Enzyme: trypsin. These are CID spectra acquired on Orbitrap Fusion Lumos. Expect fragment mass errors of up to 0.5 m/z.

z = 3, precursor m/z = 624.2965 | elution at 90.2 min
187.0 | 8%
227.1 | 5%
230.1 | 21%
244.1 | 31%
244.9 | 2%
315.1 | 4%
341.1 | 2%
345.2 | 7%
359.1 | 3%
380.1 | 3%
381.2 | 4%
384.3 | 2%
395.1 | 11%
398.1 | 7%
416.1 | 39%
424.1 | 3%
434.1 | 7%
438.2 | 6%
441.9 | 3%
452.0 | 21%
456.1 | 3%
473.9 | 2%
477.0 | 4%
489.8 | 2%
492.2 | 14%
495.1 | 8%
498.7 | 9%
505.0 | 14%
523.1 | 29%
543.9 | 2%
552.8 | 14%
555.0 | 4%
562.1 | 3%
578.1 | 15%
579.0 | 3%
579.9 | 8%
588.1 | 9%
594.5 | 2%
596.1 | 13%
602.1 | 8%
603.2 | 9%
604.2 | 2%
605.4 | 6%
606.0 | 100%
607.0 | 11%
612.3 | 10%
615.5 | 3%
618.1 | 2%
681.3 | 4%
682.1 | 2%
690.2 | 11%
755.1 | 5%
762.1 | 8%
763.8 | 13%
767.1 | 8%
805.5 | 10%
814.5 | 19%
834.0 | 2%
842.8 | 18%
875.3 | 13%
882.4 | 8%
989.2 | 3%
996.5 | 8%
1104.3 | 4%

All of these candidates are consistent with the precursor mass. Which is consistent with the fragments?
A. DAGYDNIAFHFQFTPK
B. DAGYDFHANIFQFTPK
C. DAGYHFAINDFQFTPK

It is C, DAGYHFAINDFQFTPK. Matched b and y ions by option: 14 for A, 13 for B and 24 for C.

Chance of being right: 99%
Interpreted peaks: {"345.2": "y(3)", "492.2": "y(4)", "384.3": "y(6)²⁺", "882.4": "y(7)", "996.5": "y(8)", "498.7": "y(8)²⁺", "842.8": "y(14)²⁺", "187.0": "b(2)", "875.3": "b(8)", "438.2": "b(8)²⁺", "552.8": "b(10)²⁺", "690.2": "b(12)²⁺", "763.8": "b(13)²⁺", "603.2": "y(5)-NH3", "244.1": "y(2) or b(3)", "805.5": "b(14)-H2O²⁺ or y(13)-H2O²⁺", "814.5": "b(14)²⁺ or y(13)²⁺", "604.2": "y(5)-NH3 iso1"}